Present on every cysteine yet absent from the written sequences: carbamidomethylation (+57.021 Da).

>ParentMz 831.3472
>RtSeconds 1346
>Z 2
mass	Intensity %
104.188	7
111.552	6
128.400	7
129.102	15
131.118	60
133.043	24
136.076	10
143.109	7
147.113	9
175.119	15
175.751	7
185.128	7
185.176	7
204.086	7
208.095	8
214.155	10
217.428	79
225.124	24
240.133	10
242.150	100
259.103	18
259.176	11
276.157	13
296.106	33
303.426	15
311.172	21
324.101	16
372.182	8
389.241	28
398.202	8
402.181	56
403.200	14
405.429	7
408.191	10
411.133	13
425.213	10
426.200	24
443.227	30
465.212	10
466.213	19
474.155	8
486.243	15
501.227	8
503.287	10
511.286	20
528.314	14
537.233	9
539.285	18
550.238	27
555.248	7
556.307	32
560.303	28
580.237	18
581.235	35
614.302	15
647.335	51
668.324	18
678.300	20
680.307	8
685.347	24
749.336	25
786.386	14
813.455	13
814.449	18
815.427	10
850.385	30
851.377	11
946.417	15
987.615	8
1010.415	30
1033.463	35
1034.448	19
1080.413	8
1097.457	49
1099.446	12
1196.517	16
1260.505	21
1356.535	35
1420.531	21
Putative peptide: LQCYSCTAQM(ox)NNR
Posterior probability: 99%
Other contenders: none in contention
Modified residues: oxidation on M10
Calculated mass: 1660.6756 Da
Mass error: +2.6 ppm
Bonds covered: 10 of 12
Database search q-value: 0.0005
Protein's organism: Mus musculus
Observed mass: 1660.680 Da
Specificity: one end was not made by the enzyme
Explained peaks:
  242.150 b2
  402.181 b3
  1097.457 y9
  1356.535 y11-64
  1010.415 y8
  850.385 y7
  550.238 y4
  749.336 y6
  225.124 b2-17
  133.043 imm C(cam)
  1420.531 y11
  1260.505 y10
  678.300 y5
  1196.517 y10-64
  614.302 y5-64
  175.119 y1
  946.417 y8-64
  486.243 y4-64
  786.386 y7-64
  403.200 y3
  411.133 internal CYS
  136.076 imm Y
  214.155 a2
  1080.413 y9-17

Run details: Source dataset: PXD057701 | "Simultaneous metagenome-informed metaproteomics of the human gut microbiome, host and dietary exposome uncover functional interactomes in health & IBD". The study's record names Homo sapiens and Mus musculus. Metagenome-informed metaproteomics of stool and mucosa was used to profile host, dietary and microbial proteins together in mice and humans under colonization, diet changes, antibiotic perturbation and inflammation. These runs are mouse stool samples taken at different days of an antibiotic (ampicillin) perturbation. Digested with trypsin. The experiment used HCD for fragmentation.